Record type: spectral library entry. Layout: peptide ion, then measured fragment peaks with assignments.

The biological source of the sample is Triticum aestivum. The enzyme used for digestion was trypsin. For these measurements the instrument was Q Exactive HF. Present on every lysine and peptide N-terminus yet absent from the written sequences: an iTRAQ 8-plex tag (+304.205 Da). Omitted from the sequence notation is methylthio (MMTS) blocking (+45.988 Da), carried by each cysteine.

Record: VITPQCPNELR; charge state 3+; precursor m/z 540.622
101.071 8.8 <imm. Q>
110.071 30.6
112.087 7.4 <imm. R-NH3>
136.075 15.5
139.086 7.0
141.092 11.3
143.100 11.3
145.097 14.4
145.109 12.8
158.092 7.8 <y1-NH3>
160.087 7.0
175.118 31.9 <y1>
198.123 7.9 <int PQ-CO>
201.184 18.1
203.183 8.6
212.102 7.6 <int PN>
219.193 12.0
226.118 34.8 <int PQ>
288.202 23.3 <y2>
303.275 7.0
305.210 22.2 <intact tag>
314.674 6.9 <y5 2+>
341.144 10.4 <int PNE>
376.281 10.8 <a1>
404.276 100.0 <b1>
418.292 9.9
451.314 21.1
489.366 9.6 <a2>
517.361 42.1 <b2>
519.795 9.0
531.286 12.9 <y4>
600.397 20.3 <b3-H2O>
618.409 27.3 <b3>
628.338 56.7 <y5>
677.372 7.9
777.336 45.9 <y6>
888.368 11.5 <y7-NH3>
905.392 17.3 <y7>
907.423 11.5
1002.447 38.0 <y8>
Conf.: 99%